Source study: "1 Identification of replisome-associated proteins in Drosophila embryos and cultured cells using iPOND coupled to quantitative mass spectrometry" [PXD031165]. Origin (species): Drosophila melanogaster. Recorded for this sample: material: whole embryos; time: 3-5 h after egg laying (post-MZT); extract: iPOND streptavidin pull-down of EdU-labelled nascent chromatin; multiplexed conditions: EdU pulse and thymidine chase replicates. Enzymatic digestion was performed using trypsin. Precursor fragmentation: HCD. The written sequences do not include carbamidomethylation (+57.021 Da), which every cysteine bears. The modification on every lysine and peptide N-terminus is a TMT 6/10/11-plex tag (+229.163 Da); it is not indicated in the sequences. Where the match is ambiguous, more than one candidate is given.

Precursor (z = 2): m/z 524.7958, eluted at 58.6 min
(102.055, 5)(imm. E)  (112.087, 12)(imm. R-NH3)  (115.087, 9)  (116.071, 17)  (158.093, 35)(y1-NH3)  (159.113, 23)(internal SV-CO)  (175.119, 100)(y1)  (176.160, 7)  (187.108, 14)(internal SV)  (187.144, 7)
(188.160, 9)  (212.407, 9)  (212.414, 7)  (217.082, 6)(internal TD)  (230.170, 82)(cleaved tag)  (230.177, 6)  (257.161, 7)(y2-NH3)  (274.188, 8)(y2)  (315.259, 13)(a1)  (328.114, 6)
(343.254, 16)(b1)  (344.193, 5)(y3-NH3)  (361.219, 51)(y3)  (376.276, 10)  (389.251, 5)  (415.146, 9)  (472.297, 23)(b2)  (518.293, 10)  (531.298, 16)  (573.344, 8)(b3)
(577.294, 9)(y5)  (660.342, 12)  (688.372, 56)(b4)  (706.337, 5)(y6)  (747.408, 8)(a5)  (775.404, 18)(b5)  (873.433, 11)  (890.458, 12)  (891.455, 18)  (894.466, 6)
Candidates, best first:
* LETDSVR 99%
PTMs: only the fixed ones
Chemical formula: C41[13C]4H78N11[15N]O16
Monoisotopic mass: 1047.5763 Da
Bond coverage: 6 of 6
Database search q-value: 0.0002
Taxon: Drosophila melanogaster
Precursor neutral mass: 1047.577 Da